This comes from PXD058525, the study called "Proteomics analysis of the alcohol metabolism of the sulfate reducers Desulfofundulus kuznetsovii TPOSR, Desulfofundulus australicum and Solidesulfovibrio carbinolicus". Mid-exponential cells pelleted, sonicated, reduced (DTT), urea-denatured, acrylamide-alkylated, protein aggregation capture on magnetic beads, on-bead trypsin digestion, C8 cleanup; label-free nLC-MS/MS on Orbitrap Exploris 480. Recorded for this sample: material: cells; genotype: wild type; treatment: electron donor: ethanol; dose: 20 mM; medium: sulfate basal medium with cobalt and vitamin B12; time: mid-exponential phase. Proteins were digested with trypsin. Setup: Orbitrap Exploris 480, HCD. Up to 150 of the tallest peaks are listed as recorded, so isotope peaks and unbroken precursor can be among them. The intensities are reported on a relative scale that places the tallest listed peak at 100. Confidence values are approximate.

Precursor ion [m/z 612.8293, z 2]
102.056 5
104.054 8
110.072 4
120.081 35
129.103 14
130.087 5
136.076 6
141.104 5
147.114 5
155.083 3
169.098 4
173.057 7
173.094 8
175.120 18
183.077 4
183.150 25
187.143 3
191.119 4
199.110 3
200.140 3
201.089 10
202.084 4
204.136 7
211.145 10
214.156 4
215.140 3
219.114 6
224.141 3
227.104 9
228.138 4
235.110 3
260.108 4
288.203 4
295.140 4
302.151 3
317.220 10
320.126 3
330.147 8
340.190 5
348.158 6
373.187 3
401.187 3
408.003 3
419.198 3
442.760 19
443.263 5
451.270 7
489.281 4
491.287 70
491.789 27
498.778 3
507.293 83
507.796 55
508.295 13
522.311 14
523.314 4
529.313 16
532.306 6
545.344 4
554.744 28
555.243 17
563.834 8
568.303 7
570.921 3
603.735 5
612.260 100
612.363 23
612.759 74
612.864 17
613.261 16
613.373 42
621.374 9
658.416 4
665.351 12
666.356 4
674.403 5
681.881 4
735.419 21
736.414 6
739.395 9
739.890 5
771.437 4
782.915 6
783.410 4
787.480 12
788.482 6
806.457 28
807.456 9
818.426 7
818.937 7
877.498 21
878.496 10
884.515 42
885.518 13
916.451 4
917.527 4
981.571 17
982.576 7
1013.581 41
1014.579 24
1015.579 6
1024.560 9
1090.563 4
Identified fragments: [(102.06, "a1"), (120.08, "immonium F"), (136.08, "immonium Y"), (173.09, "a2"), (175.12, "y1"), (183.08, "b2-18"), (201.09, "b2"), (288.20, "y2"), (330.15, "b3-18"), (348.16, "b3"), (401.19, "b4-18"), (419.20, "b4"), (451.27, "y3"), (522.31, "y4"), (523.31, "y4 isotope"), (621.37, "y5"), (735.42, "y6"), (806.46, "y7"), (807.46, "y7 isotope"), (877.50, "y8"), (878.50, "y8 isotope"), (1024.56, "y9")]
Rank 1: EAFAANVAYLR 99%
PTMs: none
Molecular formula: C56H85N15O16
Intensity explained: 18%
Bonds covered: 9 of 10
Protein: FMN-binding glutamate synthase family protein (C3Y92_08075, A0A4P6HPT4)
Position in protein: 290-300
Order not fixed by the main ion series: E1-A2